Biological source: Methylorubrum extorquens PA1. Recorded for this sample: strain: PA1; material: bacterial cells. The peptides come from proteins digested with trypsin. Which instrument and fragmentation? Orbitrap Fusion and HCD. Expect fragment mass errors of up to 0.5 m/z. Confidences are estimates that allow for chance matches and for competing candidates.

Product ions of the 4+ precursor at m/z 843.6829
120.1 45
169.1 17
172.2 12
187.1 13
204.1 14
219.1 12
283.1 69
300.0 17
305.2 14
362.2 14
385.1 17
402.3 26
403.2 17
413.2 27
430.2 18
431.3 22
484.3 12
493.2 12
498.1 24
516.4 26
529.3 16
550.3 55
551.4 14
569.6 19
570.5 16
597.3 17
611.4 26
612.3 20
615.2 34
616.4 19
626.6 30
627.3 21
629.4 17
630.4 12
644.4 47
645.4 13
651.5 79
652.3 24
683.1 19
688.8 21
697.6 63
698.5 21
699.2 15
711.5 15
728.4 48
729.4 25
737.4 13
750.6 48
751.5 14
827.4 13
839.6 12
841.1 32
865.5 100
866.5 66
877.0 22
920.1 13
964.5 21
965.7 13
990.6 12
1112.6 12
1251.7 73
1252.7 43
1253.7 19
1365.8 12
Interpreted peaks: 204.1 (y(2) +GK); 305.2 (y(3) +T); 550.3 (y(6) +GTS); 651.5 (y(7) +T); 750.6 (y(8) +V); 865.5 (y(9) +D); 964.5 (y(10) +V); 697.6 (y(14)++); 827.4 (y(16)++ +FI); 920.1 (y(27)+++); 187.1 (b(2) +VS); 431.3 (b(4) +ED); 615.2 (b(6) +AL); 728.4 (b(7) +I); 169.1 (b(2)-H2O); 484.3 (b(5)-H2O); 597.3 (b(6)-H2O); 839.6 (parent-H2O++++); 120.1 (imm. F); 551.4 (y(6) isotope); 652.3 (y(7) isotope); 729.4 (b(7) isotope); 751.5 (y(8) isotope); 866.5 (y(9) isotope); 965.7 (y(10) isotope)
Interpretation: VSEDALIPVGAEITADHFIPGQFVDVTGTSTGK, fairly confident, 90%
Chemical formula: C150H235N37O51; Mass error: +2.7 ppm; Explained intensity: 48%; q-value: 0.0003; Neutral mass: 3370.702 Da; Order not shown by the fragments: V1-S2, E3-D4, A5-L6, P8-H17, F18-I19, P20-F23, G28-S30, G32-K33